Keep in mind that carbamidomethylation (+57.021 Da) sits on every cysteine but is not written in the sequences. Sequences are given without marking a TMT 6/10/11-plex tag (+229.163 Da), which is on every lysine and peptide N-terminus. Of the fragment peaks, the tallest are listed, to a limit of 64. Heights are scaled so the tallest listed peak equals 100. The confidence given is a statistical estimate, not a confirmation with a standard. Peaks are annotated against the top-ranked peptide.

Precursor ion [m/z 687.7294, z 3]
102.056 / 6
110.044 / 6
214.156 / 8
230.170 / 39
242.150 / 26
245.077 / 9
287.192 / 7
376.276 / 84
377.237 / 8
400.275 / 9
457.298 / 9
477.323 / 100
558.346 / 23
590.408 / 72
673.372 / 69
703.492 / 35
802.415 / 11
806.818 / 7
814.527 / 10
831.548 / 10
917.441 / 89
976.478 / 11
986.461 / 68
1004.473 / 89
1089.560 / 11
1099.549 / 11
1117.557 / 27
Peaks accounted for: [(102.056, "imm. E"), (214.156, "internal LQ-CO"), (230.170, "whole tag"), (242.150, "internal LQ"), (245.077, "internal DE"), (287.192, "b1"), (376.276, "y1"), (400.275, "b2"), (457.298, "b3"), (477.323, "y2"), (558.346, "b4"), (590.408, "y3"), (673.372, "b5"), (703.492, "y4"), (802.415, "b6"), (814.527, "y5-NH3"), (831.548, "y5"), (917.441, "b7"), (976.478, "a8"), (986.461, "b8-H2O"), (1004.473, "b8"), (1089.560, "a9"), (1099.549, "b9-H2O"), (1117.557, "b9")]
Assignment: GLGTDEDSILQLLTK (99%)
Modifications: only the fixed ones | Chemical formula: C85[13C]8H159N19[15N]2O30 | Monoisotopic mass: 2060.1771 Da | Cleavages seen: 14 of 14 | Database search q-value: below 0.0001 | Protein: Annexin (anxa5b, Q803A1) | Protein positions: 28-42 | Species: Danio rerio

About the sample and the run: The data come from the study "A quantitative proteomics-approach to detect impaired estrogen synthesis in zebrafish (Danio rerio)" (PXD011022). Derived from Danio rerio. Experimental condition: material: testis; time: 21 days exposure. Enzyme used for proteolysis: trypsin. Spectrometer: Q Exactive.